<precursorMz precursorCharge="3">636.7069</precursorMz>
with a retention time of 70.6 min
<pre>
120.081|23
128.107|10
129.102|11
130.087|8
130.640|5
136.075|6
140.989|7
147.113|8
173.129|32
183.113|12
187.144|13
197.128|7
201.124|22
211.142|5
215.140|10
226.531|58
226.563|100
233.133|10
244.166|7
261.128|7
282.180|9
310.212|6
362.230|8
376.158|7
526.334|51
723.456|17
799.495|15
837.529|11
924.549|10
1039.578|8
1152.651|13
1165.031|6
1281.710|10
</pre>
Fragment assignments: 129.102 is y(1)-H2O | 130.087 is y(1)-NH3 | 147.113 is y(1) | 173.129 is a(2) | 183.113 is b(2)-H2O | 201.124 is b(2) | 282.180 is b(3)-H2O | 362.230 is y(7)-NH3++ | 526.334 is y(5) | 837.529 is y(8) | 924.549 is y(9) | 1039.578 is y(10) | 1152.651 is y(11) | 1281.710 is y(12)
Match: VTVLTLELDSPTLPPGKK, 90%
Modifications: none | Elemental formula: C87H150N20O27 | Monoisotopic mass: 1907.0979 Da | Share of listed intensity explained: 40% | Backbone bonds with an ion: 8 of 17

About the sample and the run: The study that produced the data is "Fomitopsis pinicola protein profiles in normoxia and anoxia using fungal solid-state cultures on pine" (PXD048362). The origin of the sample is Fomitopsis pinicola. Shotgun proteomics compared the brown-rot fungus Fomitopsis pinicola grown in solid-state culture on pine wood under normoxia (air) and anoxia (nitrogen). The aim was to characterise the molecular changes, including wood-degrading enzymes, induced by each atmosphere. For digestion, trypsin was used. These spectra were measured on Orbitrap Exploris 480.